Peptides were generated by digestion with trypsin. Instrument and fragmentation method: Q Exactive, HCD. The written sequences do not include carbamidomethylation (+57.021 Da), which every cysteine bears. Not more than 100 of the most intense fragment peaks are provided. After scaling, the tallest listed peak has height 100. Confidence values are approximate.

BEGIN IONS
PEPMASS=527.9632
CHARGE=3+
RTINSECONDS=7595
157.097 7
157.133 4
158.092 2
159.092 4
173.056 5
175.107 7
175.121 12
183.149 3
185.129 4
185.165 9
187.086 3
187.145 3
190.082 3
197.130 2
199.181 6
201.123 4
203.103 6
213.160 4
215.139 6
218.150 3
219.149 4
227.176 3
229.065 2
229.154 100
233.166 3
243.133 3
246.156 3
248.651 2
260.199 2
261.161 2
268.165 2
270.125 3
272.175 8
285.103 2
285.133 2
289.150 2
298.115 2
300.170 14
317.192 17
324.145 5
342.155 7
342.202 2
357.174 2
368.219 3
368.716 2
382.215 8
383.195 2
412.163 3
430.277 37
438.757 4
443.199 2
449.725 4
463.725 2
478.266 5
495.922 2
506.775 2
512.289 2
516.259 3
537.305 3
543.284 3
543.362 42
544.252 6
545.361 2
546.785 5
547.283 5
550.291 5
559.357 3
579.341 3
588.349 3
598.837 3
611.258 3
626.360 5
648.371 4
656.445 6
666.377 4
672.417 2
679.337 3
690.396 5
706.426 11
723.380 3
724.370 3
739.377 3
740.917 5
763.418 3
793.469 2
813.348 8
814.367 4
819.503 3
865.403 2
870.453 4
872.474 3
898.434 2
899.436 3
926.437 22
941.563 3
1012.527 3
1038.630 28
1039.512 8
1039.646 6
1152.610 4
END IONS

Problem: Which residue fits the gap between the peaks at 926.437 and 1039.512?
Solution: Gap of 113.075 observed, consistent with residue mass 113.084 for leucine or isoleucine (L/I).

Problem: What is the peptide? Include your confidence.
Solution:
- TTGFHPGDLIILAAR [0.99]

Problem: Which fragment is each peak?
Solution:
158.09,y1-NH3+
175.11,a2+
175.12,y1+
203.10,b2+
246.16,y2+
300.17,y3-NH3+
317.19,y3+
342.16,internal-GFH
342.20,internal-DLI
383.20,internal-PGDL
430.28,y4+
463.73,b9++
516.26,a5+
543.36,y5+
544.25,b5+
579.34,y11-H2O++
588.35,y11++
656.45,y6+
690.40,y13++
740.92,y14++
813.35,b8+
926.44,b9+
1038.63,y10+
1039.51,b10+
1152.61,b11+

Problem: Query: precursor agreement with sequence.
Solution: Theoretical m/z 527.9631; mass error +0.2 ppm.

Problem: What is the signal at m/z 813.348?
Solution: The peak at m/z 813.348 is b8+: the first 8 residues (TTGFHPGD), charge 1+.

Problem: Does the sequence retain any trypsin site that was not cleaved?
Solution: No.